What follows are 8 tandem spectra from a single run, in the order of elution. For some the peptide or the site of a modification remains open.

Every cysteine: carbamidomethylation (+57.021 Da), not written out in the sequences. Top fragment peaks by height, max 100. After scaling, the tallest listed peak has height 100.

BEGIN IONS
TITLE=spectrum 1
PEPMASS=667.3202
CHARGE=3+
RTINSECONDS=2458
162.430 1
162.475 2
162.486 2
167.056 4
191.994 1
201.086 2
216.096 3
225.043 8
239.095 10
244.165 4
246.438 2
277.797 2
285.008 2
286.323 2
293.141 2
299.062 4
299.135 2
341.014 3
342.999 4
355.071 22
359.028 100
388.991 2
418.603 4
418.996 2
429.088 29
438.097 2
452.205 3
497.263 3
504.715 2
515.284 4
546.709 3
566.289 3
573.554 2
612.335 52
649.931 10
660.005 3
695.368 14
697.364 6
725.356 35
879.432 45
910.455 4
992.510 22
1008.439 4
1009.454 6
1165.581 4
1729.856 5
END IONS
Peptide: AEERPAAPGLSQT[Phospho]PPSSPK
Confidence: good
Ion assignments: y6 = 612.34, b9 = 879.43, b7 = 725.36, b10 = 992.51, y7-H3PO4 = 695.37, a7 = 697.36, y9 = 1008.44, y2 = 244.17, y5 = 515.28, y9-H3PO4 = 910.46, int SQ = 216.10, y5-H2O = 497.26, y8-H2O++ = 452.21, y9++ = 504.72, b2 = 201.09

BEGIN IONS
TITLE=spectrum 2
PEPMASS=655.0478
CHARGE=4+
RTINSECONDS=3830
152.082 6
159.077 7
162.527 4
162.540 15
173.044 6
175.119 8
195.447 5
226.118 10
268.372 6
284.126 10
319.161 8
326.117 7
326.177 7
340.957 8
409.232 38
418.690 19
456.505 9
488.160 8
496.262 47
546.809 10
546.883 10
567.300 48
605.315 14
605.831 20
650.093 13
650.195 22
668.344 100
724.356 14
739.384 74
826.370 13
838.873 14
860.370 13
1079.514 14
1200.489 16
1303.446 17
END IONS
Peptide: APQPGS[Phospho]PNYCKPDALAMATASPHR
Confidence: fair
Runners-up: APQPGSPNY[Phospho]CKPDALAMATASPHR [speculative]
These differ only in where the modification sits.
Ion assignments (first sequence): y6 = 668.34, y7 = 739.38, y5 = 567.30, y4 = 496.26, y3 = 409.23, int PQ = 226.12, int PDA = 284.13, y1 = 175.12, int AS = 159.08

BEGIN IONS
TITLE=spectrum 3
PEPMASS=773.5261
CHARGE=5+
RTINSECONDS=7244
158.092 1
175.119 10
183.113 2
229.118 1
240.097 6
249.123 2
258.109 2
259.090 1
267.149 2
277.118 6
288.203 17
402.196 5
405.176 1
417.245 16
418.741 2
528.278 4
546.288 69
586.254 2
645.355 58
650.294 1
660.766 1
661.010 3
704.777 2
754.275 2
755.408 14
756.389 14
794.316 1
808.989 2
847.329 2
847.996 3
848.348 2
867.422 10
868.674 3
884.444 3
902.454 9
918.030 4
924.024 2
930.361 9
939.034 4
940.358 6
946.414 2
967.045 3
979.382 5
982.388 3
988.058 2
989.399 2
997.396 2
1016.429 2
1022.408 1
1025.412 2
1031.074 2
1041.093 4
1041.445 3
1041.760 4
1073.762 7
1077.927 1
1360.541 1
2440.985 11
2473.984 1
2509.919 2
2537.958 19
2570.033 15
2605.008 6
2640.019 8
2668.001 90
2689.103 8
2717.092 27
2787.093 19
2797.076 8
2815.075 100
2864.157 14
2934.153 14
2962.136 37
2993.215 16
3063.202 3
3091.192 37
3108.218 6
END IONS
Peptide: SAKDS[Phospho]DDDEEVVHVDRDHFM[Oxidation]DEFFEQVEEIR
Confidence: good
Ion assignments: b23 = 2815.08, b22 = 2668.00, y4 = 546.29, y5 = 645.36, b24 = 2962.14, b25 = 3091.19, b23-H3PO4 = 2717.09, a23 = 2787.09, y2 = 288.20, b25-H3PO4 = 2993.22, y3 = 417.25, b22-H3PO4 = 2570.03, a24 = 2934.15, y6-H2O = 755.41, y6-NH3 = 756.39, b24-H3PO4 = 2864.16, b21-H3PO4 = 2440.99, y1 = 175.12, y7 = 902.45, b16-H2O++ = 930.36, b23-H2O = 2797.08, a22 = 2640.02, b26+++ = 1073.76, int EF = 277.12, int EQ-H2O = 240.10, b4 = 402.20, y4-H2O = 528.28, b23+++ = 939.03, y7-H2O = 884.44, a25 = 3063.20, b18-H3PO4++ = 1016.43, int EF-CO = 249.12, b24+++ = 988.06, int EQ = 258.11, b13++ = 754.28, b25+++ = 1031.07, b6-H3PO4 = 586.25, int EV = 229.12, y1-NH3 = 158.09, int EE = 259.09, int FEQ = 405.18

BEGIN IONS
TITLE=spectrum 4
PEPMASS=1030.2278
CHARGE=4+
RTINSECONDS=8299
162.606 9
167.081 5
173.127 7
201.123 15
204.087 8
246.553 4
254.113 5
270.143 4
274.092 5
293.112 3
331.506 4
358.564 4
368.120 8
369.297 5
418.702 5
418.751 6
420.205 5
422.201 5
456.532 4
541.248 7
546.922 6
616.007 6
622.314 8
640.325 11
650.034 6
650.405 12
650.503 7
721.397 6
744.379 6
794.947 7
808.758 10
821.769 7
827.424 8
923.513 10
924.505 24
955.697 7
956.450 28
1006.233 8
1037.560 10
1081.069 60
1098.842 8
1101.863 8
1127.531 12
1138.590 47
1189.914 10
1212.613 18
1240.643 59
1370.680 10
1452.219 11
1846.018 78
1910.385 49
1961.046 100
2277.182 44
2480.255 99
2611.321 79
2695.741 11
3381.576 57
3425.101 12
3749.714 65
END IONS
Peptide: SLS[Phospho]PSSVSSDSTYEMGFDSLDGSLHNLRPSMSGLHLVK
Confidence: fair
Ion assignments: y18 = 1961.05, y23 = 2480.26, y24 = 2611.32, y17 = 1846.02, y20++ = 1081.07, y23++ = 1240.64, y36-H3PO4++ = 1910.39, y21++ = 1138.59, b2 = 201.12, y31+++ = 1127.53, y26++ = 1452.22, b7-H3PO4 = 640.33, y17++ = 923.51, y25++ = 1370.68, y19++ = 1037.56, y23+++ = 827.42, b3 = 368.12, y14++ = 794.95, a2 = 173.13, y17+++ = 616.01, b3-H3PO4 = 270.14, int YE = 293.11

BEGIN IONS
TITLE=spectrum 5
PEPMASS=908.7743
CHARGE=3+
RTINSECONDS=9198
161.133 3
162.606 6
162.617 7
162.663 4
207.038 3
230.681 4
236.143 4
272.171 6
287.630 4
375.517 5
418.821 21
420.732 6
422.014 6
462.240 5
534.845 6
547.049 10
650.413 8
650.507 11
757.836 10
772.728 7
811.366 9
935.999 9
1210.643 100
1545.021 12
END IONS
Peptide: LPEFRPEEVLPS[Phospho]PTLQSLATS[Phospho]PR
Confidence: speculative
Runners-up: LPEFRPEEVLPSPT[Phospho]LQSLATS[Phospho]PR [speculative]; LPEFRPEEVLPS[Phospho]PTLQS[Phospho]LATSPR [speculative]
These differ only in where the modification sits.
Ion assignments (first sequence): b10 = 1210.64, y13++ = 757.84, y7 = 811.37, y2 = 272.17

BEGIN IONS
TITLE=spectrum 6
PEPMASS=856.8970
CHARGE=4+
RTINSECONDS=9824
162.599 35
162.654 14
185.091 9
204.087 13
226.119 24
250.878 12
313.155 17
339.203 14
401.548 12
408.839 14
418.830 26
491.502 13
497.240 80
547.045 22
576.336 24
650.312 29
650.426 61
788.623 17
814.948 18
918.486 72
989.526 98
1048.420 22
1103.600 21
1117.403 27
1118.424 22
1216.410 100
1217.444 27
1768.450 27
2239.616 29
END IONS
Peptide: RLS[Phospho]NVSSSGSINMTDS[Phospho]PQLSTLADQVSASLAK
Confidence: speculative
Runners-up: RLS[Phospho]NVS[Phospho]SSGSINMTDSPQLSTLADQVSASLAK [speculative]; RLS[Phospho]NVSS[Phospho]SGSINMTDSPQLSTLADQVSASLAK [speculative]; RLS[Phospho]NVSSS[Phospho]GSINMTDSPQLSTLADQVSASLAK [speculative]
These differ only in where the modification sits.
Ion assignments (first sequence): y10 = 989.53, y9 = 918.49, y6 = 576.34, y16++ = 814.95, int PQL = 339.20

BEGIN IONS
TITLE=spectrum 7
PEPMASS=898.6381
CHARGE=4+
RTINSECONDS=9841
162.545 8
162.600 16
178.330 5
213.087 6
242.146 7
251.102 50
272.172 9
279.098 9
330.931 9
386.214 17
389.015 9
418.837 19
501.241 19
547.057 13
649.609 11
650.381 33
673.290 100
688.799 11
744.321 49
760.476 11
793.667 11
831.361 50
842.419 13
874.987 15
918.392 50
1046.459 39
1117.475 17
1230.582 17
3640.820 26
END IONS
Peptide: DYFGDFIEHYAQLGPSS[Phospho]PEQIAQSSAGDDGGPR
Confidence: fair
Runners-up: DYFGDFIEHYAQLGPS[Phospho]SPEQIAQSSAGDDGGPR [speculative]
These differ only in where the modification sits.
Ion assignments (first sequence): y7 = 673.29, y9 = 831.36, y10 = 918.39, a2 = 251.10, y8 = 744.32, y11 = 1046.46, y5 = 501.24, y4 = 386.21, y13 = 1230.58, y12 = 1117.48, y2 = 272.17, b2 = 279.10

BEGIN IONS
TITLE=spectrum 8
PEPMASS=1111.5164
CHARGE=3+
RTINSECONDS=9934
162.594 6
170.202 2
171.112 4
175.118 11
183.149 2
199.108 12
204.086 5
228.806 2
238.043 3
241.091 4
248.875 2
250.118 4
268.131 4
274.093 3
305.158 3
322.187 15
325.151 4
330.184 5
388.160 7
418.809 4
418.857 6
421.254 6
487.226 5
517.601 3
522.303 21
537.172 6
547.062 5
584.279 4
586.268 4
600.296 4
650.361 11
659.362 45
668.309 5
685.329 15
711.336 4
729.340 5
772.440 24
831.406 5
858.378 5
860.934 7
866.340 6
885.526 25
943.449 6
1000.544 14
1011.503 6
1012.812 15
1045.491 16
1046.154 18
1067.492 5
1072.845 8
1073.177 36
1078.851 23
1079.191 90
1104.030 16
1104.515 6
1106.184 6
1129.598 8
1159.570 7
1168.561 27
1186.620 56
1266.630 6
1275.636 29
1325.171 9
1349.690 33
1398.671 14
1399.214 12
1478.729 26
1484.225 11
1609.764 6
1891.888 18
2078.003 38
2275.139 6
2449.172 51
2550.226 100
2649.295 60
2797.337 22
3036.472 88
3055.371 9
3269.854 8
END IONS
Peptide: TPS[Phospho]GNFVTLEEGKGDLEEYGEDLLHTVFR
Confidence: good
Ion assignments: y22 = 2550.23, y27-H3PO4 = 3036.47, y23 = 2649.30, y10 = 1186.62, y21 = 2449.17, y5 = 659.36, y18 = 2078.00, y11 = 1349.69, y22++ = 1275.64, y20++ = 1168.56, y12 = 1478.73, y7 = 885.53, y6 = 772.44, p-H3PO4+++ = 1078.85, y4 = 522.30, y19++ = 1104.03, y2 = 322.19, b7-H3PO4 = 685.33, y8 = 1000.54, y24++ = 1398.67, b2 = 199.11, y1 = 175.12, y26++ = 1484.23, y23++ = 1325.17, y9 = 1129.60, y20-H2O++ = 1159.57, y14++ = 860.93, b5 = 537.17, b8-H2O = 866.34, y3 = 421.25, y22-H2O++ = 1266.63, b18-H3PO4++ = 943.45, y5++ = 330.18, b6-H3PO4 = 586.27, b4-H3PO4 = 325.15, b3-H3PO4 = 268.13, a2 = 171.11, y2-NH3 = 305.16

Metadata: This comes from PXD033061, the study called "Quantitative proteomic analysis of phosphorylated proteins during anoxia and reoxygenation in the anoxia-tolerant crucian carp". Sample species: Carassius carassius. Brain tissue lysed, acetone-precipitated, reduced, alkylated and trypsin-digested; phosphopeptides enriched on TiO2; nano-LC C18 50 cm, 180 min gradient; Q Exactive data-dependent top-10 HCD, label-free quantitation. Sample conditions: material: brain; extract: phosphopeptides (TiO2 enrichment). Protease: trypsin. Instrument used: Q Exactive.